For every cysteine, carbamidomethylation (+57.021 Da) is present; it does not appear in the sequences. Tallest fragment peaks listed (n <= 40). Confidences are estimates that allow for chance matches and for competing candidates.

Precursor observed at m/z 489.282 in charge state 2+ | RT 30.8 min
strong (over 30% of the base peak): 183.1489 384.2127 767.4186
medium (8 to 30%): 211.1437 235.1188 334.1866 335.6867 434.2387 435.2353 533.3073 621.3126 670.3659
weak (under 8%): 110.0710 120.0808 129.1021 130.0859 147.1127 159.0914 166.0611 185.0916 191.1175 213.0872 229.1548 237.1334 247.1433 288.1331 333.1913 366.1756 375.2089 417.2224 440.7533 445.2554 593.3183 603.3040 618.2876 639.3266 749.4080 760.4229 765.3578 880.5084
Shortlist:
  PLPHVTWK: 99%
Modifications: none | Molecular formula: C48H72N12O10 | Calculated mass: 976.5494 Da | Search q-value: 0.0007 | Specificity: one end was not made by the enzyme | Stretches of unproven order: none
What each peak is:
| m/z | ion |
|---|---|
| 110.0710 | imm. H |
| 129.1021 | y1-H2O |
| 130.0859 | y1-NH3 |
| 147.1127 | y1 |
| 159.0914 | imm. W |
| 183.1489 | a2 |
| 211.1437 | b2 |
| 235.1188 | internal PH |
| 237.1334 | internal HV |
| 288.1331 | internal TW |
| 333.1913 | y2 |
| 334.1866 | internal PHV |
| 335.6867 | y5(2+) |
| 375.2089 | y6-H2O(2+) |
| 384.2127 | y6(2+) |
| 434.2387 | y3 |
| 435.2353 | internal PHVT |
| 440.7533 | y7(2+) |
| 445.2554 | b4 |
| 533.3073 | y4 |
| 621.3126 | internal PHVTW |
| 670.3659 | y5 |
| 749.4080 | y6-H2O |
| 767.4186 | y6 |
| 880.5084 | y7 |

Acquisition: Experimental condition: run type: standard; material: synthetic tryptic peptide pool. Instrument: Orbitrap Fusion ETD, HCD. The peptides are synthetic standards.